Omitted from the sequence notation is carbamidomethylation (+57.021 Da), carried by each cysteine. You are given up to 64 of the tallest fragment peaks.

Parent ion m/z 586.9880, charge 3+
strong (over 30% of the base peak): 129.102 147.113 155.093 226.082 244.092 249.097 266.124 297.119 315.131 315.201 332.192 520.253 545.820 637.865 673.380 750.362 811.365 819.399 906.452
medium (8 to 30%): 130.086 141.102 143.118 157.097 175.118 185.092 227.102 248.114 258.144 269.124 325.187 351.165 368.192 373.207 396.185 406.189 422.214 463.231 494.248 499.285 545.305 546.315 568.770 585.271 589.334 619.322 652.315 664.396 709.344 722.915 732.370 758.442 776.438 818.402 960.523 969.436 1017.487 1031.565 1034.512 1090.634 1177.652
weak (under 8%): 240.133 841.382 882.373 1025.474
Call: ENAVAPSPVRAPAPSPAK
Estimated probability: 0.99
Chemical formula: C77H127N23O24; Theoretical neutral mass: 1757.9424 Da; Precursor error: -0.1 ppm; Backbone bonds with an ion: 9 of 17; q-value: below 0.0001; Observed mass: 1757.942 Da
Identified fragments: y1-H2O (129.10); y14²⁺ (673.38); y13²⁺ (637.87); b3-H2O (297.12); y3 (315.20); y1 (147.11); b2-H2O (226.08); b2 (244.09); b3 (315.13); y11²⁺ (545.82); y1-NH3 (130.09); b4-H2O (396.19); y5 (499.29); y12²⁺ (589.33); y15²⁺ (722.92); y11 (1090.63); y7-H2O²⁺ (325.19); y12 (1177.65); y16²⁺ (758.44); internal APA (240.13)
Apparently also in the isolation window: KIPEPVQSAPEGESHR (3+), giving y1 (175.12); y5 (585.27); b6 (664.40); y7 (811.37); y9 (969.44)

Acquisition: Species in the dataset: Macaca mulatta and Rattus norvegicus. Recorded for this sample: material: dorsolateral prefrontal cortex; time: 7 years of age; age group: young; extract: heat-stable fraction, total lysate (unenriched). enzyme=trypsin. What were the spectra measured on? Q Exactive.